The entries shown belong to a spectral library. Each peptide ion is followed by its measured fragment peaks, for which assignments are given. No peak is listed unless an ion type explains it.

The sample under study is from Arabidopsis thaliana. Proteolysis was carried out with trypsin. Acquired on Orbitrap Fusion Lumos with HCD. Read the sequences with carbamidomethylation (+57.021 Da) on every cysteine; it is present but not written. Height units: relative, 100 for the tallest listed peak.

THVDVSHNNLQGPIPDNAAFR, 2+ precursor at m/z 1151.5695
175.118 12 y1+
239.113 21 b2+
338.182 17 b3+
453.208 32 b4+
524.282 8 a5+
552.277 26 b5+
578.304 56 y5+
639.309 14 b6+
748.372 7 b14-NH3++
758.358 9 b7-H2O+
776.368 11 b7+
790.383 91 y7+
890.410 16 b8+
925.468 7 y17++
982.980 17 y18++
1000.519 19 y9+
1004.453 16 b9+
1032.515 25 y19++
1057.541 70 y10+
1101.045 7 y20++
1117.538 25 b10+
1142.563 27 parent-H2O++
1143.058 100 parent-NH3++
1168.573 9 y11-NH3+
1185.599 25 y11+
1245.595 43 b11+
1298.683 16 y12+
1302.616 13 b12+
1412.725 20 y13+
1484.755 8 a14+
1512.753 46 b14+
1526.768 33 y14+
1663.826 23 y15+
1724.832 24 b16+
1750.857 36 y16+
1849.925 12 y17+
1964.950 12 y18+
Confidence in the match: 0.99

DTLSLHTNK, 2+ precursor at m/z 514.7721
110.071 6 imm H
129.102 40 y1-H2O+
147.113 9 y1+
189.087 44 a2+
199.071 11 b2-H2O+
217.081 48 b2+
261.155 10 y2+
312.155 31 b3-H2O+
330.165 7 b3+
338.182 6 internal SLH
350.192 8 y6++
362.203 23 y3+
399.187 13 b4-H2O+
406.734 41 y7++
417.197 8 b4+
457.258 15 y8++
481.251 8 y4-H2O+
499.261 34 y4+
505.766 30 parent-H2O++
612.345 25 y5+
667.340 7 b6+
681.366 11 y6-H2O+
682.354 10 y6-NH3+
699.376 100 y6+
794.450 7 y7-H2O+
795.440 7 y7-NH3+
812.460 54 y7+
Confidence in the match: 0.99